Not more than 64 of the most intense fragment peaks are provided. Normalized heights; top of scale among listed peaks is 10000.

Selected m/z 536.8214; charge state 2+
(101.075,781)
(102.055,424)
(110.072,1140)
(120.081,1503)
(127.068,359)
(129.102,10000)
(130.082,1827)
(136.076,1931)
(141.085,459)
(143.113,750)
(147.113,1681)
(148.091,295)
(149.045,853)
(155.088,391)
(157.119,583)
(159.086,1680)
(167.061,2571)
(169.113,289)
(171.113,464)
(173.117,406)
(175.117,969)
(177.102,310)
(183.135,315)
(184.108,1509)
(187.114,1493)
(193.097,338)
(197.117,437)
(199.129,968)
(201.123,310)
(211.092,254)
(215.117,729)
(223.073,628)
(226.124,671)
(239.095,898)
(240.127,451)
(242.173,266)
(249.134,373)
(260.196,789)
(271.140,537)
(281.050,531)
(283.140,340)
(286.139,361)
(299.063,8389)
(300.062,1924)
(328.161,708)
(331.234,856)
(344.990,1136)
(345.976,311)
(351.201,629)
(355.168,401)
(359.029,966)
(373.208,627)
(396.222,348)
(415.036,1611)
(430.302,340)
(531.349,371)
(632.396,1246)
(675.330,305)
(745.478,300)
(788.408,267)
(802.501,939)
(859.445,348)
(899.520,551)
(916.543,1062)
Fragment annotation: 147.11 is y1, 260.20 is y2, 331.23 is y3, 430.30 is y4, 531.35 is y5, 632.40 is y6, 745.48 is y7, 802.50 is y8, 916.54 is y9, 271.14 is b2, 328.16 is b3, 899.52 is y9-NH3, 129.10 is a1, 373.21 is int. GLTT
Leading candidate: (cam)-VNGLTTVALK (90%)
Mods: carbamidomethylation on the N-terminus | Molecular formula: C47H85N13O15 | Mass error: -0.5 ppm | Intensity explained: 31% | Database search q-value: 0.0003 | Source protein: Transcriptional repressor p66-alpha (GATAD2A, Q86YP4) | Species: Homo sapiens | Observed mass: 1071.628 Da | Order not shown by the fragments: none

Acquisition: Species sampled: Homo sapiens. Experimental condition: strain: U2OS; material: cells; genotype: stable expression of 3xFlag-tagged C3orf33; treatment: anti-Flag affinity purification; medium: DMEM high glucose with 10% FBS; extract: anti-Flag bead eluate (3xFlag peptide competition). Enzyme: trypsin. Note that the instrument was Q Exactive.